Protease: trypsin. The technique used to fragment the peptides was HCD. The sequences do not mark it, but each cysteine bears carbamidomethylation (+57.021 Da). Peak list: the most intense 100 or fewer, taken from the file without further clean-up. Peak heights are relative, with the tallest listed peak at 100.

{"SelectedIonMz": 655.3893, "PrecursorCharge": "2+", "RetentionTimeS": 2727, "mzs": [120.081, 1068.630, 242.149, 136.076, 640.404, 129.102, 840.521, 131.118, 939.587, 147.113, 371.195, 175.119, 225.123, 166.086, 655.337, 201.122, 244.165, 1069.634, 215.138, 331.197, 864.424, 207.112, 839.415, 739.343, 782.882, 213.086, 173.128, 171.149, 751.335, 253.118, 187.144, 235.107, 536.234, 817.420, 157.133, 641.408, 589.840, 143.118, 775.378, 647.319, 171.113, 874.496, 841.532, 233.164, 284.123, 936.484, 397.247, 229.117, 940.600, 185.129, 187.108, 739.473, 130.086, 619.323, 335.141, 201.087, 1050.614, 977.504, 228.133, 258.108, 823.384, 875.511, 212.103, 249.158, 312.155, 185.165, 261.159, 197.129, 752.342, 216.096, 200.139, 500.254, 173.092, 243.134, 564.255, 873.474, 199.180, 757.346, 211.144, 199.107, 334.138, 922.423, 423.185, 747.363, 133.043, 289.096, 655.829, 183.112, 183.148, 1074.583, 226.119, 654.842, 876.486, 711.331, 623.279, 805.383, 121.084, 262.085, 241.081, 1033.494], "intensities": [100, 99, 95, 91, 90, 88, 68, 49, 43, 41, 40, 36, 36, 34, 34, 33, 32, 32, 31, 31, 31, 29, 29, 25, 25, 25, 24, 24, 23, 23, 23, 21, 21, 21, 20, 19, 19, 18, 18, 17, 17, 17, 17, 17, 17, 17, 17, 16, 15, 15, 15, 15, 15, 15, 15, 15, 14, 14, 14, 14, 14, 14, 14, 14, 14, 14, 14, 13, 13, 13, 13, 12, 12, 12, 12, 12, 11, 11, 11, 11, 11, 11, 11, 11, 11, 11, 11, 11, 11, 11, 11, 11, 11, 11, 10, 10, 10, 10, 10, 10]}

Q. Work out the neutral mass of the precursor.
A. Taking the proton mass 1.00728 off the m/z and then multiplying by 2 gives 1308.764 Da.

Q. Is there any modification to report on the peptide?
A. No, none to report.

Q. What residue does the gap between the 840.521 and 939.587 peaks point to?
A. The gap amounts to 99.066; the matching residue is valine (V) at residue mass 99.068.

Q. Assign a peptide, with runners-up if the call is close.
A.
  LQEVTVPLVSPK, probability 99%

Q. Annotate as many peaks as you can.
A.
y1: 147.113
y2: 244.165
y3: 331.197
y6: 640.404
y7: 739.473
y8: 840.521
y9: 939.587
y10: 1068.630
b2: 242.149
b3: 371.195
y1-H2O: 129.102
y1-NH3: 130.086
y10-H2O: 1050.614
y11-H2O++: 589.840
b2-NH3: 225.123
int. VTVP: 397.247
y6 iso1: 641.408
y8 iso1: 841.532
y10 iso1: 1069.634

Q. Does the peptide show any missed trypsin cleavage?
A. The peptide contains none.